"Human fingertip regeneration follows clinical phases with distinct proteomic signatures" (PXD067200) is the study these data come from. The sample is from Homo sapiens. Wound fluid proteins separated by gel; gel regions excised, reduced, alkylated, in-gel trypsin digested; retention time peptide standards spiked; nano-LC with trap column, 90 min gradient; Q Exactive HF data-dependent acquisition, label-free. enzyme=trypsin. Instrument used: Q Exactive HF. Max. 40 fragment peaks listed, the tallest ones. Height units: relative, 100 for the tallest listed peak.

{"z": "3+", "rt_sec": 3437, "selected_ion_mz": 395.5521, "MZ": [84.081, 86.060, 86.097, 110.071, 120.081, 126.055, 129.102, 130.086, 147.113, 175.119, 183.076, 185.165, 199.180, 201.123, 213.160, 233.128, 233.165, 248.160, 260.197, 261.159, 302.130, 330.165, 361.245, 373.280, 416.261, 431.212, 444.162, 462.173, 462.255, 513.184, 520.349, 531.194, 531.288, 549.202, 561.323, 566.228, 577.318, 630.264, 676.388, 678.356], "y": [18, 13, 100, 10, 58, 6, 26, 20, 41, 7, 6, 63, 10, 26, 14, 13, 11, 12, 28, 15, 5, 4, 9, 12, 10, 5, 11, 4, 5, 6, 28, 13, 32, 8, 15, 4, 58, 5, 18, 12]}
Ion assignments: 147.113 (y1) | 260.197 (y2) | 373.280 (y3) | 520.349 (y4) | 566.228 (b5) | 129.102 (y1-H2O) | 130.086 (y1-NH3) | 462.173 (b4-NH3) | 549.202 (b5-NH3) | 233.165 (int. FL-CO) | 261.159 (int. FL) | 84.081 (imm K-NH3) | 86.097 (imm L/I) | 110.071 (imm H) | 120.081 (imm F)
Best candidate: [Acetyl]-QGHNSVFLIK - 0.70 or something unlisted - 0.30